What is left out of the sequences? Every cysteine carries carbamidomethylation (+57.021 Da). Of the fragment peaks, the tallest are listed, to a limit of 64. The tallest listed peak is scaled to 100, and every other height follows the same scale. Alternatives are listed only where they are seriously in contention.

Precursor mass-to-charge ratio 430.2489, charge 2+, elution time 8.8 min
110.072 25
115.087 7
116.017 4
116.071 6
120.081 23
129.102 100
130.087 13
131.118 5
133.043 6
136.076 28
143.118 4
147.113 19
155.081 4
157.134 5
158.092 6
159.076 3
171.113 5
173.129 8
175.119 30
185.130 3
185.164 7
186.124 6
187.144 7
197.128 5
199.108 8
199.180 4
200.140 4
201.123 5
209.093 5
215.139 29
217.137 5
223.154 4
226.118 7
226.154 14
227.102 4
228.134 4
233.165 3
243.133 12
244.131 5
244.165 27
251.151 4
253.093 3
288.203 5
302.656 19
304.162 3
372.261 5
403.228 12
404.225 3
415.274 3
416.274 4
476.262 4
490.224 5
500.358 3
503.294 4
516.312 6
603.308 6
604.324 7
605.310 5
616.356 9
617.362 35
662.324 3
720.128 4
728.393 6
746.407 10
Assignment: LETIVER (very strong)
Modified residues: none | Theoretical neutral mass: 858.4811 Da | Precursor mass error: +2.5 ppm | Matched intensity: 23% | Protein's organism: Brachypodium distachyon | Neutral mass: 858.483 Da
Fragment matches:
110.072 25 none
115.087 7 none
116.017 4 none
116.071 6 none
120.081 23 none
129.102 100 none
130.087 13 none
131.118 5 none
133.043 6 none
136.076 28 none
143.118 4 none
147.113 19 none
155.081 4 none
157.134 5 none
158.092 6 y1-NH3
159.076 3 none
171.113 5 none
173.129 8 none
175.119 30 y1
185.130 3 none
185.164 7 none
186.124 6 none
187.144 7 none
197.128 5 none
199.108 8 none
199.180 4 none
200.140 4 none
201.123 5 none
209.093 5 none
215.139 29 a2
217.137 5 none
223.154 4 none
226.118 7 none
226.154 14 none
227.102 4 none
228.134 4 none
233.165 3 none
243.133 12 b2
244.131 5 none
244.165 27 none
251.151 4 none
253.093 3 none
288.203 5 none
302.656 19 none
304.162 3 y2
372.261 5 none
403.228 12 y3
404.225 3 none
415.274 3 none
416.274 4 none
476.262 4 none
490.224 5 none
500.358 3 none
503.294 4 none
516.312 6 y4
603.308 6 none
604.324 7 none
605.310 5 none
616.356 9 none
617.362 35 y5
662.324 3 none
720.128 4 none
728.393 6 y6-H2O
746.407 10 y6

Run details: Sample species: Brachypodium distachyon. Recorded for this sample: material: leaf; health: healthy; extract: co-immunoprecipitation eluate, in-gel trypsin digest. Cleaved with trypsin. Recorded with HCD fragmentation (instrument: Q Exactive HF).